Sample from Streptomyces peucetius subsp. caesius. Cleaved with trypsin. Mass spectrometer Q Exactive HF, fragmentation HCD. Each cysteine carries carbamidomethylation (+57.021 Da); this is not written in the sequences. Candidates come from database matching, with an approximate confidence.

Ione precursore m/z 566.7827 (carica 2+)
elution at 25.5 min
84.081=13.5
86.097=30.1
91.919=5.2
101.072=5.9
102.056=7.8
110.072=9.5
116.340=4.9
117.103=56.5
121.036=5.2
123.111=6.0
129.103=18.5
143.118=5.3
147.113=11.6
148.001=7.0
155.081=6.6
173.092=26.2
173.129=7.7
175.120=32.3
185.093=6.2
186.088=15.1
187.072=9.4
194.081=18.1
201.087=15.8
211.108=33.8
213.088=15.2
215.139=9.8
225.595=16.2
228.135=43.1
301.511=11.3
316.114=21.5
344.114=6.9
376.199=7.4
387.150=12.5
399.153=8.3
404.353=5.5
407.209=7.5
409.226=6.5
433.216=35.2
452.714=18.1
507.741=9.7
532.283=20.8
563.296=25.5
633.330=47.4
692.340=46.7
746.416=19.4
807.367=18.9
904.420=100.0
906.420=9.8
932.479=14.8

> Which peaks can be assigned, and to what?
175.120: y1 | 433.216: y5 | 532.283: y6 | 633.330: y7 | 746.416: y8 | 409.226: y9++ | 932.479: y10 | 201.087: b2 | 316.114: b3 | 387.150: b4 | 173.092: a2 | 86.097: immonium L/I | 102.056: immonium E

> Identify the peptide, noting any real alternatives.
{"AEDALTVGGSGR": "99%"}

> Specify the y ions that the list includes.
y1, y5, y6, y7, y8, y9 and y10.

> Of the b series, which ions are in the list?
b2, b3 and b4.